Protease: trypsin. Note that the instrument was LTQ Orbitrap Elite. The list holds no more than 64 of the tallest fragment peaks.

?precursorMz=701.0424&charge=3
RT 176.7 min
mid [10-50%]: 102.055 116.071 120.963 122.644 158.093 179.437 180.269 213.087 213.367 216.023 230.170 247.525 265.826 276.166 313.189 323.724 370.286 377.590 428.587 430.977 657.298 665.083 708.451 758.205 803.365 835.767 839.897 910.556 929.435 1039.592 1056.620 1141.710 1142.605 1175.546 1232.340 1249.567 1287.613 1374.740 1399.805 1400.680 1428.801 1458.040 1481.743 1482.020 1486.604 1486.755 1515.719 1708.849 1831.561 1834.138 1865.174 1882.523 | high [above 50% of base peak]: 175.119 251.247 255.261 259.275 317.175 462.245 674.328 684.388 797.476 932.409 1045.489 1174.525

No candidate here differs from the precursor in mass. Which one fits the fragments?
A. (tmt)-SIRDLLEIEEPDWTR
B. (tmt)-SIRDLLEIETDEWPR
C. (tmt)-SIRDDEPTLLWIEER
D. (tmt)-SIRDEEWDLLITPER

Option: A; peptide: (tmt)-SIRDLLEIEEPDWTR. Matched b and y ions stand at 12 for A, 10 for B, 3 for C and 5 for D.

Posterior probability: 99%
Peak assignments: {"175.119": "y1", "276.166": "y2", "462.245": "y3", "674.328": "y5", "803.365": "y6", "932.409": "y7", "1045.489": "y8", "1174.525": "y9", "1287.613": "y10", "1400.680": "y11", "1515.719": "y12", "1056.620": "b7", "158.093": "y1-NH3", "657.298": "y5-NH3", "684.388": "b4-NH3", "797.476": "b5-NH3", "910.556": "b6-NH3", "1039.592": "b7-NH3", "213.087": "int PD", "102.055": "immonium E", "230.170": "tag ion"}